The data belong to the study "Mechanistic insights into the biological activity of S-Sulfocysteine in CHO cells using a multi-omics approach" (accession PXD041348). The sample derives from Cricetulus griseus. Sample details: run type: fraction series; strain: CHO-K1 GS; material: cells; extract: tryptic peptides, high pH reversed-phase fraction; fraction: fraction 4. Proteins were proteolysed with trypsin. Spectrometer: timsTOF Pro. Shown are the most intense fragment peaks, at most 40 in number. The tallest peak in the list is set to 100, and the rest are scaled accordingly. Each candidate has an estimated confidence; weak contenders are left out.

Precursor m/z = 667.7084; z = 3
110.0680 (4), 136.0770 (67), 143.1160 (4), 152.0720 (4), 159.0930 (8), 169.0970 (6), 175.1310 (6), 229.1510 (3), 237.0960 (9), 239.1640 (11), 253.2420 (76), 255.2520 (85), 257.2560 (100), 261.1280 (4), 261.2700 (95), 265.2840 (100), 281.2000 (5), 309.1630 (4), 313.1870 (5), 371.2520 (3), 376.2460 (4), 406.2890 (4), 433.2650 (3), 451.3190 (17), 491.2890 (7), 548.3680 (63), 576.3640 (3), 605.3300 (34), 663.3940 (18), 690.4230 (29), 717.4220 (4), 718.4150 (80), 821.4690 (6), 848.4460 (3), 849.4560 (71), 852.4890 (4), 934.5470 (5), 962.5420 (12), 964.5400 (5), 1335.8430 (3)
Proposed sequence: (+304.21)-WGGIMIYNVDPK(+304.21)
Certainty: high
Modifications: a TMTpro tag on the N-terminus and a TMTpro tag on K12; Calculated monoisotopic mass: 2000.1050 Da; Cleavages seen: 8 of 11; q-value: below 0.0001; Neutral mass: 2000.103 Da
Ions assigned: imm(Y) (136.08), imm(W) (159.09), y1 (451.32), b1 (491.29), y2 (548.37), b3 (605.33), y3 (663.39), a4 (690.42), b4 (718.42), b5 (849.46), a6 (934.55), b6 (962.54)